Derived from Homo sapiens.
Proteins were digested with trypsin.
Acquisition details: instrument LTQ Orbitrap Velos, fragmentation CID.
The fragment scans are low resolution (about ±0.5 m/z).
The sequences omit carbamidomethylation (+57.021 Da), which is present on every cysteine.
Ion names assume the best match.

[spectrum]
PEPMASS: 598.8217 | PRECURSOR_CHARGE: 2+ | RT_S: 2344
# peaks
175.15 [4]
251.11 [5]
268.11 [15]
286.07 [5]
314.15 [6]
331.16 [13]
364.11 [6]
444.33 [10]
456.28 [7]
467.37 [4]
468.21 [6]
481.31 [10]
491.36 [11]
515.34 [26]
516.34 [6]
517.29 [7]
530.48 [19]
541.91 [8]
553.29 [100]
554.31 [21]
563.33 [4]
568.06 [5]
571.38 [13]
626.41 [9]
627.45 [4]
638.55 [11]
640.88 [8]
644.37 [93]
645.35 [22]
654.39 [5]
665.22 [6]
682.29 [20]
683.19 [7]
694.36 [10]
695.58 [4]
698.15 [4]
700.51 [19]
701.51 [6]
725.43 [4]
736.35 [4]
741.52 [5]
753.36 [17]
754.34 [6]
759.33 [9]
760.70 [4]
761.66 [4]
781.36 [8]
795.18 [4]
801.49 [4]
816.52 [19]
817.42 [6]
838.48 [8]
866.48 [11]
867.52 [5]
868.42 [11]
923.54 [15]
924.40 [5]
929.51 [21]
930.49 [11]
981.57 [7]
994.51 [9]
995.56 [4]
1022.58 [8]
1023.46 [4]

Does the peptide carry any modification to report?
Yes, this peptide carries cyclisation to pyroglutamate on the N-terminus.

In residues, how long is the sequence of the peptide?
Length: 11 residues.

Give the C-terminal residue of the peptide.
Arginine, written R.

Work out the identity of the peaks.
y1+: 175.15
y3+: 331.16
y4+: 444.33
y5+: 515.34
y6+: 644.37
y7+: 759.33
y8+: 816.52
y9+: 929.51
b2+: 268.11
b5+: 553.29
b6+: 682.29
b7+: 753.36
b8+: 866.48
b9+: 923.54
b10+: 1022.58
y6-H2O+: 626.41
b2-NH3+: 251.11
b3-NH3+: 364.11
b6-NH3+: 665.22
b7-NH3+: 736.35
a8+: 838.48
a10+: 994.51
y5+ iso1: 516.34
b5+ iso1: 554.31
y6+ iso1: 645.35
b6+ iso1: 683.19
b7+ iso1: 754.34
y8+ iso1: 817.42
b8+ iso1: 867.52
b9+ iso1: 924.40
y9+ iso1: 930.49
b10+ iso1: 1023.46

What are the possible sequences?
[Gln->pyro-Glu]-QRLGDEAIGVR (confidence 99%)